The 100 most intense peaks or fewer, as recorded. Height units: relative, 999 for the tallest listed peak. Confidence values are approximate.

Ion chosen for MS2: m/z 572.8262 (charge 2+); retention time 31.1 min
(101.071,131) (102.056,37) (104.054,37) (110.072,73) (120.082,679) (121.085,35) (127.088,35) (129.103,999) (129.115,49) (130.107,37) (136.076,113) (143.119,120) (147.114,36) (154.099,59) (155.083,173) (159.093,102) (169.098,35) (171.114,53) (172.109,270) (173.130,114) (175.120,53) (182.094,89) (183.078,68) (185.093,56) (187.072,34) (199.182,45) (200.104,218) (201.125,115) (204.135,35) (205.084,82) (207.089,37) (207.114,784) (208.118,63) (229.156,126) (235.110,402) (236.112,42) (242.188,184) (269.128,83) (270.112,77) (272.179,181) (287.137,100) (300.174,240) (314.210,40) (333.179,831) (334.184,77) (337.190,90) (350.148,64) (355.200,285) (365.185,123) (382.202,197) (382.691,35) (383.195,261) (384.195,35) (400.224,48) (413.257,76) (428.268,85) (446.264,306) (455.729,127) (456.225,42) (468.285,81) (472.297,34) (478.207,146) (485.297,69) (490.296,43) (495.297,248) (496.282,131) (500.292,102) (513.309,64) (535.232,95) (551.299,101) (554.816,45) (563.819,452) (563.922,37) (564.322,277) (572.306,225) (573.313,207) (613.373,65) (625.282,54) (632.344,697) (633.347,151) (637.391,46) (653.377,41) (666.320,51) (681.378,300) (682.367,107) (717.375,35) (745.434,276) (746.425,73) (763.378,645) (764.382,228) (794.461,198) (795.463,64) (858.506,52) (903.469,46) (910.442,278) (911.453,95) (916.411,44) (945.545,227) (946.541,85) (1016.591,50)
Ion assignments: 333.179 y3+, 632.344 y5+, 563.819 p-H2O++, 446.264 y4+, 681.378 b6-H2O+, 564.322 p-H2O++ 13C, 745.434 y6+, 172.109 a2+, 383.195 b4-NH3+, 495.297 b5-H2O+, 300.174 internal-IW, 945.545 y8+, 200.104 b2+, 794.461 b7-H2O+, 242.188 internal-IK, 272.179 internal-IW-CO, 633.347 y5+ 13C, 101.071 a1+, 496.282 b5-NH3+, 201.125 internal-SL, 173.130 internal-SL-CO, 682.367 b6-NH3+, 159.093 immonium W, 500.292 y9-NH3++, 287.137 b3+, 182.094 b2-H2O+, 428.268 internal-WIK, 946.541 y8+ 13C, 269.128 b3-H2O+, 205.084 y2+, 334.184 y3+ 13C, 270.112 b3-NH3+, 413.257 internal-LIW, 183.078 b2-NH3+, 513.309 b5+, 795.463 b7-H2O+ 13C, 858.506 y7+, 1016.591 y9+, 400.224 b4+, 490.296 b9-H2O++, 314.210 internal-SLI, 102.056 immonium E, 384.195 b4-NH3+ 13C, 187.072 y2-H2O+
Proposed peptide: QASLIWIKGE
Conf.: near certain, 99%
Mods: none
Bonds covered: 8 of 9
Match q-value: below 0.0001
From protein: Laccase domain-containing protein (C3Y92_11190, A0A4V0YQW8)
Residues: 227-236
Precursor neutral mass: 1143.638 Da
Order taken from the database: G9-E10

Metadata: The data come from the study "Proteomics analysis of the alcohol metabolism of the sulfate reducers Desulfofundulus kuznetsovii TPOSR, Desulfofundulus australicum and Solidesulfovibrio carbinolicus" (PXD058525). Sample details: material: cells; genotype: wild type; treatment: electron donor: methanol; dose: 20 mM; medium: sulfate basal medium with cobalt and vitamin B12; time: mid-exponential phase. Digestion: trypsin. Mass spectrometer Orbitrap Exploris 480, fragmentation HCD.